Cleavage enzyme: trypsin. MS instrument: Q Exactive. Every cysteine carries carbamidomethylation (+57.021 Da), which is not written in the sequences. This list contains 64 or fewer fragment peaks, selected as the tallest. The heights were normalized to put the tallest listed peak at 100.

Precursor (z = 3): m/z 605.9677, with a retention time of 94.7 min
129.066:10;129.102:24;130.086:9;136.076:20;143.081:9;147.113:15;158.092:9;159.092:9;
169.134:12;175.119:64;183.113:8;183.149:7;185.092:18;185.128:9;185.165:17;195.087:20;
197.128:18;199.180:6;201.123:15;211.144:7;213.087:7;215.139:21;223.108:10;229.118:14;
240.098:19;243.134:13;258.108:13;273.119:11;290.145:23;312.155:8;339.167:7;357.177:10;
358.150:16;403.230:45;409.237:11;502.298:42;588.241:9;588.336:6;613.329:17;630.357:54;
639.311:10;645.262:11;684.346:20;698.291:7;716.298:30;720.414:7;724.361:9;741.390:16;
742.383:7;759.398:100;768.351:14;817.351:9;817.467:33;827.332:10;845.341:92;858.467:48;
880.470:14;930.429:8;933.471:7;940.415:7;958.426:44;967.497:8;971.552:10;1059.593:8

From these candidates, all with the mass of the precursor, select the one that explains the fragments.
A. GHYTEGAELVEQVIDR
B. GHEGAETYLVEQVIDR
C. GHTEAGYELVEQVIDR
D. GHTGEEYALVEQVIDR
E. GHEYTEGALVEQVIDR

Answer: A, GHYTEGAELVEQVIDR.

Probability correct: 0.99
Fragment assignments: 129.066 (GA internal); 136.076 (imm Y); 158.092 (y1-NH3); 175.119 (y1); 195.087 (b2); 201.123 (VE-CO internal); 215.139 (EL-CO internal); 229.118 (VE internal); 240.098 (EQ-H2O internal); 243.134 (EL internal); 258.108 (EQ internal); 273.119 (y2-NH3); 290.145 (y2); 339.167 (VEQ-H2O internal); 357.177 (VEQ internal); 358.150 (b3); 403.230 (y3); 502.298 (y4); 588.241 (b5); 613.329 (y5-NH3); 630.357 (y5); 645.262 (b6); 698.291 (b7-H2O); 716.298 (b7); 741.390 (y6-H2O); 759.398 (y6); 817.351 (a8); 827.332 (b8-H2O); 845.341 (b8); 858.467 (y7); 930.429 (a9); 940.415 (b9-H2O); 958.426 (b9); 971.552 (y8)